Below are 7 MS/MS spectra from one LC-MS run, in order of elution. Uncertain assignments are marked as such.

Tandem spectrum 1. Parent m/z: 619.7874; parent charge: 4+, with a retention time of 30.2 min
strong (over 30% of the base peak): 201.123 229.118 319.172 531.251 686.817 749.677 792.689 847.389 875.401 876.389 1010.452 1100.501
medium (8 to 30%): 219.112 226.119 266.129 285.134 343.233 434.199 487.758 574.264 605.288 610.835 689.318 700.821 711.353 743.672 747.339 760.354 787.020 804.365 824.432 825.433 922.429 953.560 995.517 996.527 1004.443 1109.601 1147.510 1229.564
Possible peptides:
1. VEAFREQDGAPQHYSAGTPDGSR isolated at M+1 (prob. 98%)
Mods: none
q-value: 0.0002
Residues the ladder does not order: A3-A10, P11-Q12, G17-T18, G21-R23
Ions assigned:
- 201.123: a2+
- 219.112: AF internal
- 226.119: PQ internal
- 229.118: b2+
- 266.129: y5++
- 319.172: y3+
- 434.199: y4+
- 531.251: y5+
- 574.264: y11++
- 686.817: y13++
- 689.318: y7+
- 749.677: y21+++
- 760.354: y8+
- 792.689: y22+++
- 847.389: y9+
- 1010.452: y10+
- 1147.510: y11+

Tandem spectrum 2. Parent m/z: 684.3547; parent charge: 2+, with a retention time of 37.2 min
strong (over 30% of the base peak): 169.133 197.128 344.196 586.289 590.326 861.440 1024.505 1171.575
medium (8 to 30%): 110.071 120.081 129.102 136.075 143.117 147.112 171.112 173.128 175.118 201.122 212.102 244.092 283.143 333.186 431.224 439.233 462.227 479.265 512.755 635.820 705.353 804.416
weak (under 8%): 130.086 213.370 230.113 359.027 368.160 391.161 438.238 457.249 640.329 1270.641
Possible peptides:
1. PVFYGVDKETGR (prob. 99%)
Mods: none
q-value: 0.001
Residues the ladder does not order: T10-G11
Ions assigned:
- 120.081: Imm-F
- 136.075: Imm-Y
- 169.133: a2+
- 175.118: y1+
- 197.128: b2+
- 333.186: y3+
- 344.196: b3+
- 368.160: FYG internal
- 431.224: y8++
- 462.227: y4+
- 512.755: y9++
- 586.289: y10++
- 590.326: y5+
- 635.820: y11++
- 705.353: y6+
- 804.416: y7+
- 861.440: y8+
- 1024.505: y9+
- 1171.575: y10+
- 1270.641: y11+

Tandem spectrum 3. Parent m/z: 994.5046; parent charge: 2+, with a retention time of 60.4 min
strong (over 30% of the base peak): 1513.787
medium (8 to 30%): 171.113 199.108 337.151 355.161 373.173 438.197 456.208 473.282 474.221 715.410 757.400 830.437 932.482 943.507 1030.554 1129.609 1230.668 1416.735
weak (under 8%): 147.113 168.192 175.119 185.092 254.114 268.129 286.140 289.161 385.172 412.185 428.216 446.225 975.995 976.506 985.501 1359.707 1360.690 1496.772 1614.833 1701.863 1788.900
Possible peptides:
1. TPSSTPGETVSIDLEALNR isolated at M+1 (prob. 99%)
Mods: none
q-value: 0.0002
Residues the ladder does not order: T1-P2, T9-V10, S11-I12, L14-E15, A16-L17
Ions assigned:
- 171.113: a2+
- 175.119: y1+
- 185.092: PS internal
- 199.108: b2+
- 268.129: b3-H2O+
- 286.140: b3+
- 289.161: y2+
- 355.161: b4-H2O+
- 373.173: b4+
- 385.172: TPGE internal
- 428.216: EALN internal
- 446.225: a5+
- 456.208: b5-H2O+
- 473.282: y4+
- 474.221: b5+
- 715.410: y6+
- 757.400: y14++
- 830.437: y7+
- 1030.554: y9+
- 1230.668: y11+
- 1359.707: y12+
- 1416.735: y13+
- 1496.772: y14-NH3+
- 1513.787: y14+
- 1614.833: y15+
- 1701.863: y16+
- 1788.900: y17+

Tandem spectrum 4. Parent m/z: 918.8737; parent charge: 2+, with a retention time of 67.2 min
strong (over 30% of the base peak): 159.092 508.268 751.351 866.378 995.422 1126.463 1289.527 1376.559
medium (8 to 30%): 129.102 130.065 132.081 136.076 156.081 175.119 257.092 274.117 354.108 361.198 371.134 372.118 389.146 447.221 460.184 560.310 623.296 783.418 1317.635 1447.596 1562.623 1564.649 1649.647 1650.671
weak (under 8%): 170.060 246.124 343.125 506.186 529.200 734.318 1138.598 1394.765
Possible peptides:
1. WSDASYMEDQDFWR isolated at M+1 (prob. 99%)
Mods: none
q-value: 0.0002
Residues the ladder does not order: none
Ions assigned:
- 136.076: Imm-Y
- 159.092: Imm-W
- 175.119: y1+
- 246.124: a2+
- 274.117: b2+
- 361.198: y2+
- 371.134: b3-H2O+
- 389.146: b3+
- 460.184: b4+
- 506.186: DQDF internal
- 508.268: y3+
- 529.200: b5-H2O+
- 623.296: y4+
- 751.351: y5+
- 866.378: y6+
- 995.422: y7+
- 1126.463: y8+
- 1289.527: y9+
- 1376.559: y10+
- 1447.596: y11+
- 1562.623: y12+
- 1649.647: y13+

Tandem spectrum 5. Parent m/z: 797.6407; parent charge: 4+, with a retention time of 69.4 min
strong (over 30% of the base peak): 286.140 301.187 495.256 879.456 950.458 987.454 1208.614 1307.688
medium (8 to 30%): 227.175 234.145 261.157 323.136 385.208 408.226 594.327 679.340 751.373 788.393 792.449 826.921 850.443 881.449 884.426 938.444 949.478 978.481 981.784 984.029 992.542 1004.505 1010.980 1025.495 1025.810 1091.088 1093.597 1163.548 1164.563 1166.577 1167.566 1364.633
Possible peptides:
1. LLFSEDRFTFYDENYRELVNSSAGVSK isolated at M+1 (prob. 60%)
Ions assigned:
- 227.175: b2+
- 234.145: y2+
- 826.921: y15++
- 884.426: y16++
- 938.444: y24+++
- 987.454: y25+++
- 1163.548: y20++

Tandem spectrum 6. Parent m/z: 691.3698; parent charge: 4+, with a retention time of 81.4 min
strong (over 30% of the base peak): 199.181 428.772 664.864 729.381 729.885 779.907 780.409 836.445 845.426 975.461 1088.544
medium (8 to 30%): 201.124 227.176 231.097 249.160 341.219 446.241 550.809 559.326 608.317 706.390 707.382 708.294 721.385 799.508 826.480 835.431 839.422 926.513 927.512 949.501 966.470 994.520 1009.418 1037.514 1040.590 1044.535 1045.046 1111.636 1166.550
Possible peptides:
1. LLDSDKTSDILTELDEDVREAILR isolated at M+3 (prob. 90%)
Mods: none
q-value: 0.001
Residues the ladder does not order: D3-K6, T7-D9, E16-D17, V18-R24
Ions assigned:
- 199.181: a2+
- 227.176: b2+
- 231.097: TE internal
- 428.772: y7++
- 550.809: y9++
- 608.317: y10++
- 664.864: y11++
- 729.381: y12++
- 729.885: y12++ isotope
- 779.907: y13++
- 780.409: y13++ isotope
- 836.445: y14++
- 975.461: b9+
- 1044.535: y18++
- 1045.046: y18++ isotope
- 1088.544: b10+

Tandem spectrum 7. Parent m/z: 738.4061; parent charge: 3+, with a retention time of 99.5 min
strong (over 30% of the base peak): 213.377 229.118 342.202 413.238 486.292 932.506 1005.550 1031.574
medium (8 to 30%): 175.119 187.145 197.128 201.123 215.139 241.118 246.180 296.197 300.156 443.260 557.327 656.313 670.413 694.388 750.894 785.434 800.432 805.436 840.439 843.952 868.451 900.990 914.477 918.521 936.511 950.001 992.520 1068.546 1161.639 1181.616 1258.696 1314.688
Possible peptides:
1. LTVALDVTINEDLRNEGIAR isolated at M+1 (prob. 90%)
Mods: none
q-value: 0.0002
Residues the ladder does not order: L1-T2, L5-D6, T8-A19
Ions assigned:
- 175.119: y1+
- 187.145: a2+
- 197.128: b2-H2O+
- 215.139: b2+
- 296.197: b3-H2O+
- 750.894: y13++
- 800.432: y14++
- 914.477: y16++
- 950.001: y17++

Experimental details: Species of origin: Maribacter sp. MAR_2009_72. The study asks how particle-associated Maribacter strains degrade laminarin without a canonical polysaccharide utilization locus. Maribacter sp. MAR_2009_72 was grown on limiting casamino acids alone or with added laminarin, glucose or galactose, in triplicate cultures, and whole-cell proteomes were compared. Sample details: strain: MAR_2009_72 (DSM 29384); material: cells; medium: HaHa_100V with 0.3 g/L casamino acids; treatment: galactose; dose: 2 g/L; time: harvest at OD600 0.25. The peptides come from proteins digested with trypsin. MS/MS on Q Exactive HF, fragmentation by HCD.